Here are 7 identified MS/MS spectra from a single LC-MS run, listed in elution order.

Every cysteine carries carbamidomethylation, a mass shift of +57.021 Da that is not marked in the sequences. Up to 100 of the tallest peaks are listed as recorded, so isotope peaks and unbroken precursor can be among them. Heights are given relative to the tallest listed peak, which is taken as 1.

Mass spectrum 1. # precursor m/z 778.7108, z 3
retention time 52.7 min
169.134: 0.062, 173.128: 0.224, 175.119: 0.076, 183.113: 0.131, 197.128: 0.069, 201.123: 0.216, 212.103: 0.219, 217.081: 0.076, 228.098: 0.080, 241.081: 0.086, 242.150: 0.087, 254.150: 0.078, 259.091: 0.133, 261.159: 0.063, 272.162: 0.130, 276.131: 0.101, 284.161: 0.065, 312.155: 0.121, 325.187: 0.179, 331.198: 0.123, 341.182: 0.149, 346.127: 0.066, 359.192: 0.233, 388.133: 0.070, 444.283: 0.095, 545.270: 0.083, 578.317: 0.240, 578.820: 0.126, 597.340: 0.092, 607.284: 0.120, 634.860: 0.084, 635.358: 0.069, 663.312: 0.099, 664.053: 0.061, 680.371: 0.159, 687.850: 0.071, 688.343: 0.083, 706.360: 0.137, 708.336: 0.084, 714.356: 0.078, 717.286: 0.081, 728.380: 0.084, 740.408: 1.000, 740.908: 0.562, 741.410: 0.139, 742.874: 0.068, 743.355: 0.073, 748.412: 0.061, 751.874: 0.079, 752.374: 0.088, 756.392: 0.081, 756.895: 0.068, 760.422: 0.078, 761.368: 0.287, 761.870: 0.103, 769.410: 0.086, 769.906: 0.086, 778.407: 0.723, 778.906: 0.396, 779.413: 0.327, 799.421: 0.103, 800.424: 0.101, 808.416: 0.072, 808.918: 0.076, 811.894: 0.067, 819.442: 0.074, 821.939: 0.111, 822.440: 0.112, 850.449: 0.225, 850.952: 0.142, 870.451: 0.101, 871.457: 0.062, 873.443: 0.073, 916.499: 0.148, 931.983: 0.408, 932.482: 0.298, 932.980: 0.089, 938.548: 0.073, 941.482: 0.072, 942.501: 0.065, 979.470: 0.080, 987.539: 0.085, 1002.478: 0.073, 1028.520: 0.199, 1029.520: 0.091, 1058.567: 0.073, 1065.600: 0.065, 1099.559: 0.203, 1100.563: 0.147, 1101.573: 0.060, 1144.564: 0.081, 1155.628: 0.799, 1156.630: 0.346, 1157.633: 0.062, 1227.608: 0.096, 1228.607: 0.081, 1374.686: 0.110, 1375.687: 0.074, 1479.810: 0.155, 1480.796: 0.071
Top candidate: LSEEEEIQFQASAAAMHEALK selected as M+2 [very high]
PTMs: none
Chemical formula: C100H158N26O36S
Share of listed intensity explained: 22%
Identified fragments: 173.13 = a2+ | 183.11 = b2-H2O+ | 201.12 = b2+ | 312.16 = b3-H2O+ | 346.13 = SEE internal | 388.13 = EEE internal | 597.34 = y5+ | 687.85 = y13++ | 717.29 = b6+ | 728.38 = y6+ | 742.87 = y14-H2O++ | 743.36 = y14-NH3++ | 751.87 = y14++ | 752.37 = y14++ isotope | 799.42 = y7+ | 800.42 = y7+ isotope | 808.42 = y15++ | 808.92 = y15++ isotope | 870.45 = y8+ | 871.46 = y8+ isotope | 941.48 = y9+ | 1028.52 = y10+ | 1029.52 = y10+ isotope | 1099.56 = y11+ | 1100.56 = y11+ isotope | 1101.57 = y11+ 2nd isotope | 1227.61 = y12+ | 1228.61 = y12+ isotope | 1374.69 = y13+ | 1375.69 = y13+ isotope

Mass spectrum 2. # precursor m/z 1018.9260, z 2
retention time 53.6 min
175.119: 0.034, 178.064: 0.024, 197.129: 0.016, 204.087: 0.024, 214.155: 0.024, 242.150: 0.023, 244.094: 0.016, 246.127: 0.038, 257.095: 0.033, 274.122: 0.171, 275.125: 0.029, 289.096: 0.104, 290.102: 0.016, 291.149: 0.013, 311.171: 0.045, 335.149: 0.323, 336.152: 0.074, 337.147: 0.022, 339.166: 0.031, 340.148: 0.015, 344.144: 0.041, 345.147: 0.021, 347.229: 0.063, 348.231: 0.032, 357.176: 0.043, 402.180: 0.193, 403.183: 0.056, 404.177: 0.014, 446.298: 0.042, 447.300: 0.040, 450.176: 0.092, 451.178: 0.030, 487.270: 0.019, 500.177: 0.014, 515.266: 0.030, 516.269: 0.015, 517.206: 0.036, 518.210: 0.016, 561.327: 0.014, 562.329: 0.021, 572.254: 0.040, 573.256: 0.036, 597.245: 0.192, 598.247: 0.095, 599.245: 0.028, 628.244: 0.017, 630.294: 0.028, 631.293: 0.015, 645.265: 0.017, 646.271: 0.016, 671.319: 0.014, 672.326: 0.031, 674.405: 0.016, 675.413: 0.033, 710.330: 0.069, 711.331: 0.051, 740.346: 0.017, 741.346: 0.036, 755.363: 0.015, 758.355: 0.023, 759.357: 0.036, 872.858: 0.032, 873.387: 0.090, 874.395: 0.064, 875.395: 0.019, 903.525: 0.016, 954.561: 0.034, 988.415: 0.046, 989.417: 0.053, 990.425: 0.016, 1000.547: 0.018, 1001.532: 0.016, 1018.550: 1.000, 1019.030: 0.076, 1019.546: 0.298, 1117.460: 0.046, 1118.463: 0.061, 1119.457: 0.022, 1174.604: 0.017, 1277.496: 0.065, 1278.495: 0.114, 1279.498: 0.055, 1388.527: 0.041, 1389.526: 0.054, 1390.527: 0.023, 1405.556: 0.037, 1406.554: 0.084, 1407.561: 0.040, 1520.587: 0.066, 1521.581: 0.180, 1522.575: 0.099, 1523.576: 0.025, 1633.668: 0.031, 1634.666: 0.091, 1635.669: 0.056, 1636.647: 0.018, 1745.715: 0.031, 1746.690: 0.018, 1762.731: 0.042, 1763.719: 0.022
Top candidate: ICQLDQCEDYIFDCR selected as M+2 [very high]
PTMs: only the fixed ones
Chemical formula: C84H127N23O30S3
Share of listed intensity explained: 60%
Identified fragments: 175.12 = y1+ | 214.16 = QL-CO internal | 242.15 = QL internal | 244.09 = DQ internal | 246.13 = a2+ | 274.12 = b2+ | 275.13 = b2+ isotope | 289.10 = CQ internal | 290.10 = CQ internal isotope | 335.15 = y2+ | 336.15 = y2+ isotope | 357.18 = QLD internal | 402.18 = b3+ | 403.18 = b3+ isotope | 450.18 = y3+ | 451.18 = y3+ isotope | 487.27 = a4+ | 515.27 = b4+ | 516.27 = b4+ isotope | 517.21 = CQLD internal | 518.21 = CQLD internal isotope | 597.25 = y4+ | 598.25 = y4+ isotope | 599.25 = y4+ 2nd isotope | 630.29 = b5+ | 631.29 = b5+ isotope | 710.33 = y5+ | 711.33 = y5+ isotope | 740.35 = b6-H2O+ | 741.35 = b6-H2O+ isotope | 758.36 = b6+ | 759.36 = b6+ isotope | 872.86 = y13-NH3++ | 873.39 = y6+ | 874.40 = y6+ isotope | 875.40 = y6+ 2nd isotope | 988.42 = y7+ | 989.42 = y7+ isotope | 990.43 = y7+ 2nd isotope | 1117.46 = y8+ | 1118.46 = y8+ isotope | 1119.46 = y8+ 2nd isotope | 1277.50 = y9+ | 1278.50 = y9+ isotope | 1279.50 = y9+ 2nd isotope | 1388.53 = y10-NH3+ | 1389.53 = y10-NH3+ isotope | 1390.53 = y10-NH3+ 2nd isotope | 1405.56 = y10+ | 1406.55 = y10+ isotope | 1407.56 = y10+ 2nd isotope | 1520.59 = y11+ | 1521.58 = y11+ isotope | 1522.58 = y11+ 2nd isotope | 1523.58 = y11+ 3rd isotope | 1633.67 = y12+ | 1634.67 = y12+ isotope | 1635.67 = y12+ 2nd isotope

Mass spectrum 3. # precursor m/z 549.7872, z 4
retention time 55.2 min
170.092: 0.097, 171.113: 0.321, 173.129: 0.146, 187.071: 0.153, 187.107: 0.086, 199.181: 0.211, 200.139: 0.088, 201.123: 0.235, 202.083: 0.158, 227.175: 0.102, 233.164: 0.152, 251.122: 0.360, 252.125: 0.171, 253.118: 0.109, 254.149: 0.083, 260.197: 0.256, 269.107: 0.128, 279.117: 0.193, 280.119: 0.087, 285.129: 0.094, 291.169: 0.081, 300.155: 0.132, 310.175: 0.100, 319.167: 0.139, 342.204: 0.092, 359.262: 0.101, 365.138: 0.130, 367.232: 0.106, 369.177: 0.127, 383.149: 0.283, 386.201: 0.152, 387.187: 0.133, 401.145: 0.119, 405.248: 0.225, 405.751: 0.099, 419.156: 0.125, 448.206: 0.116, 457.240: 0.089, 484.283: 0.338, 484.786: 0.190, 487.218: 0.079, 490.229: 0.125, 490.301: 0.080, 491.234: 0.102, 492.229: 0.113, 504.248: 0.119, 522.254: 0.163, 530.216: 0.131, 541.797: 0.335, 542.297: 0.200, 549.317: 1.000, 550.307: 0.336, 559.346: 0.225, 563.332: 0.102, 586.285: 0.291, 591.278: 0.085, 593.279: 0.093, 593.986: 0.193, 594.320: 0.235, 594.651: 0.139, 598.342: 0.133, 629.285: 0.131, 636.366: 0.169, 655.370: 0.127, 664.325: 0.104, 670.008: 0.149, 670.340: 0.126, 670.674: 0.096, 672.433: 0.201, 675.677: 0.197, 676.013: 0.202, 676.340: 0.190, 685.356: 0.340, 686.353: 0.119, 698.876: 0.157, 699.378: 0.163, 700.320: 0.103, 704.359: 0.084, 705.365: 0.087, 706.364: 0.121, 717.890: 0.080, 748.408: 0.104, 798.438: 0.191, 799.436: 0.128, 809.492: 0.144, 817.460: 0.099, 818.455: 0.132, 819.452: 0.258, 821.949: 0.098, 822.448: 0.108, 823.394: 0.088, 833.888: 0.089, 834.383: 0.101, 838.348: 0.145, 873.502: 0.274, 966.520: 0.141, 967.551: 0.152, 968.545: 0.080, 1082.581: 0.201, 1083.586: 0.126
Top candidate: GLNMHFVSNIDGTHLAEVLK selected as M+1 [very high]
PTMs: none
Chemical formula: C97H155N27O29S
Share of listed intensity explained: 37%
Identified fragments: 171.11 = b2+ | 260.20 = y2+ | 300.16 = AEV internal | 342.20 = EVL internal | 359.26 = y3+ | 383.15 = NMH internal | 387.19 = IDGT internal | 405.25 = y7++ | 405.75 = y7++ isotope | 484.28 = y9++ | 484.79 = y9++ isotope | 492.23 = b9-NH3++ | 530.22 = NMHF internal | 541.80 = y10++ | 542.30 = y10++ isotope | 559.35 = y5+ | 593.99 = y16+++ | 594.32 = y16+++ isotope | 594.65 = y16+++ 2nd isotope | 598.34 = y11++ | 655.37 = y12++ | 672.43 = y6+ | 675.68 = y18+++ | 676.01 = y18+++ isotope | 698.88 = y13++ | 699.38 = y13++ isotope | 700.32 = b6+ | 748.41 = y14++ | 809.49 = y7+ | 821.95 = y15++ | 822.45 = y15++ isotope | 967.55 = y9+ | 1082.58 = y10+ | 1083.59 = y10+ isotope

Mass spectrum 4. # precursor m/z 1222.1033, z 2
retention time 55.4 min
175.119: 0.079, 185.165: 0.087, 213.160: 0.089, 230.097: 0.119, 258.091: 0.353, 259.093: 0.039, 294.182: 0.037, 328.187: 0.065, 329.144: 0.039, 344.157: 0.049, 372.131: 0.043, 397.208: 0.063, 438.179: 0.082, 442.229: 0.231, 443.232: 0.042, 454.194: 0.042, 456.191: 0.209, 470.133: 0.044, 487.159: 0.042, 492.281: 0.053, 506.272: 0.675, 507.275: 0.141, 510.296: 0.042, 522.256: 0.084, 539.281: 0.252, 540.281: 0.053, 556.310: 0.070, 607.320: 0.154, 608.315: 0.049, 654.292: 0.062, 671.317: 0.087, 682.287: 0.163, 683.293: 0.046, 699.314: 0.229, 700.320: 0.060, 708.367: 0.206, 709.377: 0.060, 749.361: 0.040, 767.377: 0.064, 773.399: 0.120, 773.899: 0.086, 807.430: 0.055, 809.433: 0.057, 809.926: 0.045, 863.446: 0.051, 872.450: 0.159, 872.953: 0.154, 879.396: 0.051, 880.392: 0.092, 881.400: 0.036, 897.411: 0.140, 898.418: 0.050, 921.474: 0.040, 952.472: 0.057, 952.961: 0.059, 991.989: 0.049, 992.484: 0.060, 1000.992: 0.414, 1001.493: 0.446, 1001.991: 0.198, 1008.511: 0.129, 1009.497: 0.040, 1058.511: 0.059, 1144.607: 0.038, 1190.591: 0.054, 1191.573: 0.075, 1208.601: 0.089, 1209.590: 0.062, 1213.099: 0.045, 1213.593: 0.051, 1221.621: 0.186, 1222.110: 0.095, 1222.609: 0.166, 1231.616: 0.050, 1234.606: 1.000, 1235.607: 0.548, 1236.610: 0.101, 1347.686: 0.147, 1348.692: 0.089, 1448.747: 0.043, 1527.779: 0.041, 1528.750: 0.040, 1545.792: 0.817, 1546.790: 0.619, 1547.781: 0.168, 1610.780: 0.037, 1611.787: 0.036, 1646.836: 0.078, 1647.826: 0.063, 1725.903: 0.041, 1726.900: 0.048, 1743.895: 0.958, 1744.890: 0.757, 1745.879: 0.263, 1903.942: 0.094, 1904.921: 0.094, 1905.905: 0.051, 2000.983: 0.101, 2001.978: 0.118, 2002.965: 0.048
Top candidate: LVDNPCPTPTLPESNVTTPSFR selected as M+1 [very high]
PTMs: only the fixed ones
Chemical formula: C106H168N28O36S
Share of listed intensity explained: 88%
Identified fragments: 175.12 = y1+ | 185.17 = a2+ | 213.16 = b2+ | 230.10 = PC-CO internal | 258.09 = PC internal | 259.09 = PC internal isotope | 328.19 = b3+ | 329.14 = VDN internal | 372.13 = NPC internal | 397.21 = PTPT internal | 442.23 = b4+ | 443.23 = b4+ isotope | 456.19 = PCPT internal | 487.16 = DNPC internal | 506.27 = y4+ | 507.28 = y4+ isotope | 510.30 = PTPTL internal | 522.26 = b5-NH3+ | 539.28 = b5+ | 540.28 = b5+ isotope | 607.32 = y5+ | 654.29 = PCPTPT internal | 671.32 = a6+ | 682.29 = b6-NH3+ | 683.29 = b6-NH3+ isotope | 699.31 = b6+ | 700.32 = b6+ isotope | 708.37 = y6+ | 773.40 = y14++ | 773.90 = y14++ isotope | 807.43 = y7+ | 863.45 = y16-H2O++ | 872.45 = y16++ | 872.95 = y16++ isotope | 879.40 = b8-H2O+ | 880.39 = b8-NH3+ | 881.40 = b8-NH3+ isotope | 897.41 = b8+ | 898.42 = b8+ isotope | 921.47 = y8+ | 952.47 = y17++ | 991.99 = y18-H2O++ | 992.48 = y18-H2O++ isotope | 1000.99 = y18++ | 1001.49 = y18++ isotope | 1001.99 = y18++ 2nd isotope | 1008.51 = y9+ | 1190.59 = b11-H2O+ | 1191.57 = b11-NH3+ | 1208.60 = b11+ | 1213.10 = parent-NH3++ | 1213.59 = parent-NH3++ isotope | 1234.61 = y11+ | 1235.61 = y11+ isotope | 1236.61 = y11+ 2nd isotope | 1347.69 = y12+ | 1348.69 = y12+ isotope | 1448.75 = y13+ | 1527.78 = y14-H2O+ | 1528.75 = y14-NH3+ | 1545.79 = y14+ | 1546.79 = y14+ isotope | 1547.78 = y14+ 2nd isotope | 1646.84 = y15+ | 1647.83 = y15+ isotope | 1743.90 = y16+ | 1744.89 = y16+ isotope | 1745.88 = y16+ 2nd isotope | 1903.94 = y17+ | 2000.98 = y18+ | 2001.98 = y18+ isotope | 2002.97 = y18+ 2nd isotope

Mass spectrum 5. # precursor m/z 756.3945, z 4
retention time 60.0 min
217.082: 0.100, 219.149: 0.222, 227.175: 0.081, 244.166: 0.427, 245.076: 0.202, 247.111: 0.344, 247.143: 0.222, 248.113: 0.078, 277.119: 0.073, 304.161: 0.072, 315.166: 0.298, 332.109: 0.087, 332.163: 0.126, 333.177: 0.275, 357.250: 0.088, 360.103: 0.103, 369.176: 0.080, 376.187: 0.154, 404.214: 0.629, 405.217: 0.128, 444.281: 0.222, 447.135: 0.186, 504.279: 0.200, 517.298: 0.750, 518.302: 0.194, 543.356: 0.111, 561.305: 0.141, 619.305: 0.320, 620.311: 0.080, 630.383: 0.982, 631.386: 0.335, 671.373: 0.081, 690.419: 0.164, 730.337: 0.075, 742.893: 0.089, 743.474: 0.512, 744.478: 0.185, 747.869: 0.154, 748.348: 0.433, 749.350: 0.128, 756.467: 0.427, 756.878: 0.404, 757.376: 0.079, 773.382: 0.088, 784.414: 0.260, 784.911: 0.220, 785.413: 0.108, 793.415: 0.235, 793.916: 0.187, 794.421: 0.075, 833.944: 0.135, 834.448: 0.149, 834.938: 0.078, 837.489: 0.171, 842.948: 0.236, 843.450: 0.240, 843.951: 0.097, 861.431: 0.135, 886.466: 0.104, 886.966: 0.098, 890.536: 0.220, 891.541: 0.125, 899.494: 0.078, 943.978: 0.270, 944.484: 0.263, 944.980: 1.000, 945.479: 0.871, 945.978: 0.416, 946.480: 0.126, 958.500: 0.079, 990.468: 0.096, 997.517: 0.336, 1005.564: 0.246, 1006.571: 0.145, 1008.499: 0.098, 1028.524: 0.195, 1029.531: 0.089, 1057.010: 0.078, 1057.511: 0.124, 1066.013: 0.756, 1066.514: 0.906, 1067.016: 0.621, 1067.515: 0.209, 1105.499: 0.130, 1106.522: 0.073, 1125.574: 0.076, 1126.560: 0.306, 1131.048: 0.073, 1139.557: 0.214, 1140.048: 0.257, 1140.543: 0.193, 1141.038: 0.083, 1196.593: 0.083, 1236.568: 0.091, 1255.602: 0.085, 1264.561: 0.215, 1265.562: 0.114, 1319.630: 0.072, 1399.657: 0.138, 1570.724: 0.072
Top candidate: VFEGKPDGKPNTTLTVSDEDFLLLAEGK selected as M+2 [very high]
PTMs: none
Chemical formula: C135H214N32O46
Share of listed intensity explained: 68%
Identified fragments: 217.08 = DE-CO internal | 219.15 = a2+ | 227.18 = LL internal | 245.08 = DE internal | 247.14 = b2+ | 277.12 = FE internal | 315.17 = y3-H2O+ | 332.11 = SDE internal | 333.18 = y3+ | 360.10 = DED internal | 376.19 = b3+ | 404.21 = y4+ | 405.22 = y4+ isotope | 447.14 = SDED internal | 517.30 = y5+ | 518.30 = y5+ isotope | 561.31 = b5+ | 630.38 = y6+ | 631.39 = y6+ isotope | 742.89 = b14++ | 743.47 = y7+ | 744.48 = y7+ isotope | 773.38 = b7+ | 784.41 = b15-H2O++ | 784.91 = b15-H2O++ isotope | 785.41 = b15-H2O++ 2nd isotope | 793.42 = b15++ | 793.92 = b15++ isotope | 794.42 = b15++ 2nd isotope | 833.94 = b16-H2O++ | 834.45 = b16-H2O++ isotope | 842.95 = b16++ | 843.45 = b16++ isotope | 843.95 = b16++ 2nd isotope | 886.47 = b17++ | 886.97 = b17++ isotope | 890.54 = y8+ | 891.54 = y8+ isotope | 943.98 = b18++ | 944.48 = b18++ isotope | 944.98 = b18++ 2nd isotope | 945.48 = b18++ 3rd isotope | 958.50 = b9+ | 1005.56 = y9+ | 1006.57 = y9+ isotope | 1008.50 = b19++ | 1057.01 = b20-H2O++ | 1057.51 = b20-NH3++ | 1066.01 = b20++ | 1066.51 = b20++ isotope | 1067.02 = b20++ 2nd isotope | 1067.52 = b20++ 3rd isotope | 1131.05 = b21-NH3++ | 1139.56 = b21++ | 1140.05 = b21++ isotope | 1140.54 = b21++ 2nd isotope | 1141.04 = b21++ 3rd isotope | 1319.63 = y12-NH3+

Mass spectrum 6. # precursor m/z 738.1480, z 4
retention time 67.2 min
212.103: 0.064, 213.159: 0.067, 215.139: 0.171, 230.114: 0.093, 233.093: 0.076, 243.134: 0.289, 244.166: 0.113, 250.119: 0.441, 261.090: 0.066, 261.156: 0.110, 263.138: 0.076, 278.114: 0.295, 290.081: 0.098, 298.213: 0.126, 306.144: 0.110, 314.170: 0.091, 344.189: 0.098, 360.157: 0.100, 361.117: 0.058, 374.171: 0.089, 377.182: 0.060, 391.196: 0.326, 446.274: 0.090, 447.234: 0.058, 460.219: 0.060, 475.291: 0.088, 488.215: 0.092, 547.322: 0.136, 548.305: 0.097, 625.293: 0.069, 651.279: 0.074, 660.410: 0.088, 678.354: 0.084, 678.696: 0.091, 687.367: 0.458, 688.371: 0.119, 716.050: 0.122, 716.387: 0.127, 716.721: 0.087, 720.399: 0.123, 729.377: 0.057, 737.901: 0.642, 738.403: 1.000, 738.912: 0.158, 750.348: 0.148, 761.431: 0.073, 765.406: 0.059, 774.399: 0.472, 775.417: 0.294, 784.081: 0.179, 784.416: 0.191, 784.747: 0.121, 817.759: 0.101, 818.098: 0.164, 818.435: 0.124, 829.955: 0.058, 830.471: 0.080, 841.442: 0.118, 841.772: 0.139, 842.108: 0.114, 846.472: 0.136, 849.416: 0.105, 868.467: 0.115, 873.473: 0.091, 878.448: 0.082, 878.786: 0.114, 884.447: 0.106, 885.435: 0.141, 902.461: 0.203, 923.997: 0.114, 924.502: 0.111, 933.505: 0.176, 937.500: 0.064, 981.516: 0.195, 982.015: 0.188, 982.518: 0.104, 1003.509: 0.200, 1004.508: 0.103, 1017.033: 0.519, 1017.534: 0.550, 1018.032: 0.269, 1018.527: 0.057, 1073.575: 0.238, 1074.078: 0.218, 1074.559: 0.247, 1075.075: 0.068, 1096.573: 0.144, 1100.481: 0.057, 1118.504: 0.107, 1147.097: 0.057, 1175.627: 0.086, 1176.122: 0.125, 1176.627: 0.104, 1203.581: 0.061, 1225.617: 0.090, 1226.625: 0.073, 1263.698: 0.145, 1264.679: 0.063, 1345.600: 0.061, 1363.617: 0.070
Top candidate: ALIEATGFIADTSHLAIEARPPVQWNK selected as M+1 [very high]
PTMs: none
Chemical formula: C134H210N36O39
Share of listed intensity explained: 39%
Identified fragments: 212.10 = ATG-H2O internal | 230.11 = ATG internal | 261.16 = y2+ | 298.21 = b3+ | 306.14 = TGF internal | 314.17 = IEA internal | 377.18 = ATGF internal | 447.23 = y3+ | 548.31 = y9++ | 678.35 = y18+++ | 716.05 = y19+++ | 716.39 = y19+++ isotope | 716.72 = y19+++ 2nd isotope | 761.43 = y13++ | 784.08 = y21+++ | 784.42 = y21+++ isotope | 784.75 = y21+++ 2nd isotope | 817.76 = y22+++ | 818.10 = y22+++ isotope | 818.44 = y22+++ 2nd isotope | 829.96 = y14++ | 841.44 = y23+++ | 841.77 = y23+++ isotope | 842.11 = y23+++ 2nd isotope | 868.47 = y7+ | 873.47 = y15++ | 884.45 = y24+++ | 924.00 = y16++ | 924.50 = y16++ isotope | 981.52 = y17++ | 982.02 = y17++ isotope | 982.52 = y17++ 2nd isotope | 1017.03 = y18++ | 1017.53 = y18++ isotope | 1018.03 = y18++ 2nd isotope | 1018.53 = y18++ 3rd isotope | 1073.58 = y19++ | 1074.08 = y19++ isotope | 1147.10 = y20++ | 1175.63 = y21++ | 1176.12 = y21++ isotope | 1176.63 = y21++ 2nd isotope

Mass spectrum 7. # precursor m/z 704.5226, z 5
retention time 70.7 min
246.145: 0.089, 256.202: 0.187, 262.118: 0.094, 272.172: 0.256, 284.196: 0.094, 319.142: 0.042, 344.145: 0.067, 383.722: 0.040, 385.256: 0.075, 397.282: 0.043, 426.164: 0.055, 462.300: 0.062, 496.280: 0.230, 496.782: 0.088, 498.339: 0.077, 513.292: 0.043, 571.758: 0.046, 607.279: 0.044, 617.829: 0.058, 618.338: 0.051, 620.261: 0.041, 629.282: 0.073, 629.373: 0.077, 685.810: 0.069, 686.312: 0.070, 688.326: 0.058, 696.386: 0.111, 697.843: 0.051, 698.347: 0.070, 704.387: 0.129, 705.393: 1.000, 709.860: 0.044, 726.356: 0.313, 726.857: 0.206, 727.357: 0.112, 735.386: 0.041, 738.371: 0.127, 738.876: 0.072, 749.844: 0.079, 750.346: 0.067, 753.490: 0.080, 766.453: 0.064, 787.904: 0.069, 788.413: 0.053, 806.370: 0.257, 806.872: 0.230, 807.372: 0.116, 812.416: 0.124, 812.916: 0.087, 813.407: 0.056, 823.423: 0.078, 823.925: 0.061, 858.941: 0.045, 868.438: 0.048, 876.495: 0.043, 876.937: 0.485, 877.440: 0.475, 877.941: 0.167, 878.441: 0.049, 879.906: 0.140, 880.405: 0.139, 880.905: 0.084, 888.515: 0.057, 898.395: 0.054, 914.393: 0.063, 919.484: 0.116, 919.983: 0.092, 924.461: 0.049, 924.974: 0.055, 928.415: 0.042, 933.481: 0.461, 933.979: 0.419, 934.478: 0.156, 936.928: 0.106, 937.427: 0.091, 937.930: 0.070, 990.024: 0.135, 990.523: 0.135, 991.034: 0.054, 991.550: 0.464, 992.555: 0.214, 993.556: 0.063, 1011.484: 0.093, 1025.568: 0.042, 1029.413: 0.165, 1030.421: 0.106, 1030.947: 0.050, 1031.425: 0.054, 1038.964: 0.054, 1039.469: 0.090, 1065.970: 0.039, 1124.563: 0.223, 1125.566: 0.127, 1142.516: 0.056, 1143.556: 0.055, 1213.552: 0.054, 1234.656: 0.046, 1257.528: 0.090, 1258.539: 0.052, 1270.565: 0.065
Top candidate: DLDTSRPQGGDDLAGFNFCGCGWPQHMLIPR selected as M+1 [very high]
PTMs: only the fixed ones
Chemical formula: C151H225N45O47S3
Share of listed intensity explained: 39%
Identified fragments: 272.17 = y2+ | 319.14 = GFN internal | 344.15 = b3+ | 383.72 = y6++ | 385.26 = y3+ | 496.28 = y8++ | 496.78 = y8++ isotope | 498.34 = y4+ | 571.76 = b11++ | 617.83 = y10++ | 620.26 = b12-H2O++ | 629.37 = y5+ | 685.81 = b13++ | 686.31 = b13++ isotope | 688.33 = b6+ | 697.84 = y11++ | 698.35 = y11++ isotope | 726.36 = y12++ | 726.86 = y12++ isotope | 727.36 = y12++ 2nd isotope | 749.84 = b15++ | 750.35 = b15++ isotope | 806.37 = y13++ | 806.87 = y13++ isotope | 807.37 = y13++ 2nd isotope | 879.91 = y14++ | 880.41 = y14++ isotope | 880.91 = y14++ 2nd isotope | 928.42 = y15-NH3++ | 936.93 = y15++ | 937.43 = y15++ isotope | 937.93 = y15++ 2nd isotope | 991.55 = y8+ | 992.56 = y8+ isotope | 993.56 = y8+ 2nd isotope | 1038.96 = y17++ | 1039.47 = y17++ isotope | 1065.97 = y18-NH3++ | 1142.52 = b11+ | 1234.66 = y10+ | 1257.53 = b12+ | 1258.54 = b12+ isotope

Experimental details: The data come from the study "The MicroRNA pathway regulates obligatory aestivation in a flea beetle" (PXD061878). The specimen is from Psylliodes chrysocephalus. The sample: material: whole body, adult females (pool of 4). Digestion protease: trypsin. Recorded with HCD fragmentation (instrument: Q Exactive).